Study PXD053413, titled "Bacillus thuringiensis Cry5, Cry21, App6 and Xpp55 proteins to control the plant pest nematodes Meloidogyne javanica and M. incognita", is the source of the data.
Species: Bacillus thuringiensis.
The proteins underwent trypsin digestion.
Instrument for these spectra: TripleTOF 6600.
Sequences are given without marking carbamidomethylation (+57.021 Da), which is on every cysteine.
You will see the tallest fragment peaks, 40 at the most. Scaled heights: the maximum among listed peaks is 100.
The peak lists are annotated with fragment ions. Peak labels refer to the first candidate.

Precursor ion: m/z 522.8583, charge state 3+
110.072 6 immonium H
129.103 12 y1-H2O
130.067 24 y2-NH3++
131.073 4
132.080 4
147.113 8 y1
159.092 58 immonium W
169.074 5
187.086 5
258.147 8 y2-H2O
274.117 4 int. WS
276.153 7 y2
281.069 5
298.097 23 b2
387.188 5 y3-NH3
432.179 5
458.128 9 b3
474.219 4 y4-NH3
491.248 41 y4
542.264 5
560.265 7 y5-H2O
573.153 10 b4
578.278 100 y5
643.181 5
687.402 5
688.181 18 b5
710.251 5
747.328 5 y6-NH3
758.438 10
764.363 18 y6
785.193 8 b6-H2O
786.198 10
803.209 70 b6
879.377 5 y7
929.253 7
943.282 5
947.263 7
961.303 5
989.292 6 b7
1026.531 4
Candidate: CHCDDDWSSQEK - firm, 99%
PTMs: only the fixed ones; Chemical formula: C61H87N19O26S2; Calculated monoisotopic mass: 1565.5511 Da; Precursor mass error: +1.3 ppm; Explained intensity: 83%; Backbone bonds with an ion: 9 of 11; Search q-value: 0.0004; Precursor neutral mass: 1565.553 Da